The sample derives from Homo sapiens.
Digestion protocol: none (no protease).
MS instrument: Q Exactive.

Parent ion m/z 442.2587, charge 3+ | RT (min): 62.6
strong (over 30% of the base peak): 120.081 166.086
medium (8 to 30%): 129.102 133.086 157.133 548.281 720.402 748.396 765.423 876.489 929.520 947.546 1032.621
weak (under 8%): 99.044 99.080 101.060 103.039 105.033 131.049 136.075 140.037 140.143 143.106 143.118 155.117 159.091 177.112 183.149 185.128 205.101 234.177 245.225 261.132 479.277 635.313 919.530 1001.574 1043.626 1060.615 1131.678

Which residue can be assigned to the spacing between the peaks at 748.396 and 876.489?
The distance between the peaks is 128.093, which fits the residue mass of lysine (K), 128.095.

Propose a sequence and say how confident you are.
RYLDSLKAIVF
P(correct): 99%
Other contenders: none in contention

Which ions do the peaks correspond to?
166.09 is y1, 548.28 is b4, 635.31 is b5, 748.40 is b6, 876.49 is b7, 1060.62 is b9, 929.52 is b8-H2O, 720.40 is a6, 1032.62 is a9, 157.13 is internal-AI-CO, 185.13 is internal-AI, 120.08 is F immonium, 136.08 is Y immonium

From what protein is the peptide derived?
Centromere protein N (CENPN, Q96H22), residues 196 to 206.